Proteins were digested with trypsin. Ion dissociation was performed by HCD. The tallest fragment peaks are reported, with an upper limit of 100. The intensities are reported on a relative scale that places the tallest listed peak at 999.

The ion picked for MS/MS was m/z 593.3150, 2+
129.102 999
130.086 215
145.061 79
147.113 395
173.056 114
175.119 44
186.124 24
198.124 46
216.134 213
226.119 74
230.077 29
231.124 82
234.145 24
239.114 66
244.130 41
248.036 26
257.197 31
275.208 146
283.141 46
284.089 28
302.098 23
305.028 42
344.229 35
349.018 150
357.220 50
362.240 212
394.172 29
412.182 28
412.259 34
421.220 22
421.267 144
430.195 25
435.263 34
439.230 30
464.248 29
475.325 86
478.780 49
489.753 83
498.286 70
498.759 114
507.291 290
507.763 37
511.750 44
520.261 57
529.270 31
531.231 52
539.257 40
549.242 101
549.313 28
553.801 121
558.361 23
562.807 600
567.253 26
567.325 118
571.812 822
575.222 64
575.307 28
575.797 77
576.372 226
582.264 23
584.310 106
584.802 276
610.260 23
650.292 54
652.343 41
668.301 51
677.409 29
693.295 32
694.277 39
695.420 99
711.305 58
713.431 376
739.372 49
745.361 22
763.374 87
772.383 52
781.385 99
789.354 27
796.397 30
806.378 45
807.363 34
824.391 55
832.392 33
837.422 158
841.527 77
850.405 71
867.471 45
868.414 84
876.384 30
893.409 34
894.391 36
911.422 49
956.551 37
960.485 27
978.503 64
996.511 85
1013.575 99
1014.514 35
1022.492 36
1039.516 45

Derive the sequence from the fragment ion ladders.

The precursor m/z of 593.3150 at charge 2+ translates to a neutral mass of 1184.615 Da.

From the C-terminus, the y series, with water plus one proton (19.018) as its origin:
y1 147.113: +128.095 = K
y2 275.208: +128.095 = K
y3 362.240: +87.032 = S
y4 475.325: +113.085 = L/I
y5 576.372: +101.047 = T
y6 713.431: +137.059 = H
y7 841.527: +128.096 = K
y8 956.551: +115.024 = D
y9 1013.575: +57.024 = G
Going from the last y ion to the whole peptide (MH+): 172.05 = possibly D + G

Take a proton (1.007) as the start and read the b series from the N-terminus:
b ion 173.056: +172.049 = possibly D + G
b ion 230.077: +57.021 = G
b ion 610.260: +380.183 = an unread stretch
b ion 711.305: +101.045 = T
b ion 824.391: +113.086 = L/I
b ion 911.422: +87.031 = S
b ion 1039.516: +128.094 = K
MH+ less water exceeds the last b ion by 128.10, corresponding to K

Together the steps give (172.049 Da)GDKHTLSKK, with each open stretch written as its mass. I and L are not distinguished.

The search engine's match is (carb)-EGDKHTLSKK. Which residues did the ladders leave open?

Gap 172.049 -> (carb)-E (172.048)
Calculated mass 1184.615 Da; observed 1184.615 Da.

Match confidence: firm, 99%
Peak identities: y1-H2O (129.102), y1-NH3 (130.086), a1 (145.061), y1 (147.113), b1 (173.056), SK-H2O internal (198.124), SK internal (216.134), b2 (230.077), HT internal (239.114), DK internal (244.130), y2-H2O (257.197), y2 (275.208), y3-H2O (344.229), y6²⁺ (357.220), y3 (362.240), y7-H2O²⁺ (412.259), y7²⁺ (421.267), HTLS internal (439.230), y4 (475.325), y8²⁺ (478.780), y9-H2O²⁺ (498.286), y9²⁺ (507.291), b9-NH3²⁺ (511.750), b9²⁺ (520.261), y5-H2O (558.361), y5 (576.372), a5 (582.264), precursor-H2O²⁺ (584.310), precursor-NH3²⁺ (584.802), b5 (610.260), b6-H2O (693.295), b6-NH3 (694.277), y6-H2O (695.420), b6 (711.305), y6 (713.431), a7 (796.397), b7-H2O (806.378), b7-NH3 (807.363), b7 (824.391), y7 (841.527), b8-H2O (893.409), b8-NH3 (894.391), b8 (911.422), y8 (956.551), y9 (1013.575), b9-NH3 (1022.492), b9 (1039.516)